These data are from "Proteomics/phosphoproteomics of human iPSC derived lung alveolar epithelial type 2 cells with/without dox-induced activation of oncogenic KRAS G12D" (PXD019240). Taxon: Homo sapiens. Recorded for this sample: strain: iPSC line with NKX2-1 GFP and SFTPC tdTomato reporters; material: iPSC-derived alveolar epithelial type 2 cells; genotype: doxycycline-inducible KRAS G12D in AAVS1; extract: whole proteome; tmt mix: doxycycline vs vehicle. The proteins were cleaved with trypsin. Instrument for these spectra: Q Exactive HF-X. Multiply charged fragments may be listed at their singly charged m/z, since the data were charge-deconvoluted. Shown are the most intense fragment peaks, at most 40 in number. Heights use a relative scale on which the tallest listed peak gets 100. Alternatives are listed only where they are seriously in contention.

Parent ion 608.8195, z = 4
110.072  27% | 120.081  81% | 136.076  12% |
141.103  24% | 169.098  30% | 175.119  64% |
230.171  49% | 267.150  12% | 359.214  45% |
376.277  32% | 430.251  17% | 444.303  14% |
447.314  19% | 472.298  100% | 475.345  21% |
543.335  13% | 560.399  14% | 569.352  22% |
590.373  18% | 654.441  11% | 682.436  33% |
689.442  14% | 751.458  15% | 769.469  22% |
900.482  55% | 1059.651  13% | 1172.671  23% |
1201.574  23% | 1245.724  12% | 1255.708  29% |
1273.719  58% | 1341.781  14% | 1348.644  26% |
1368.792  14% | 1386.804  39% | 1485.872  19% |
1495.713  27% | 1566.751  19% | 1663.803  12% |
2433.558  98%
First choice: [TMT6plex]-ELPLSPAFFGEDGIFRHDR (very high, 99%)
Monoisotopic mass: 2431.2487 Da
Share of listed intensity explained: 59%
Bonds covered: 11 of 18
Protein match: Pre-B-cell leukemia transcription factor-interacting protein 1 (PBXIP1, Q96AQ6)
Residues: 635-653
Organism: Homo sapiens
Observed mass: 2431.249 Da
Peak annotations: 110.072 immonium H; 120.081 immonium F; 141.103 int PA-CO; 169.098 int PA; 175.119 y1; 230.171 cleaved tag; 359.214 b1; 444.303 a2; 472.298 b2; 569.352 b3; 654.441 a4; 682.436 b4; 751.458 b5-H2O; 769.469 b5; 900.482 y7; 1201.574 y10; 1348.644 y11; 1495.713 y12; 1566.751 y13; 1663.803 y14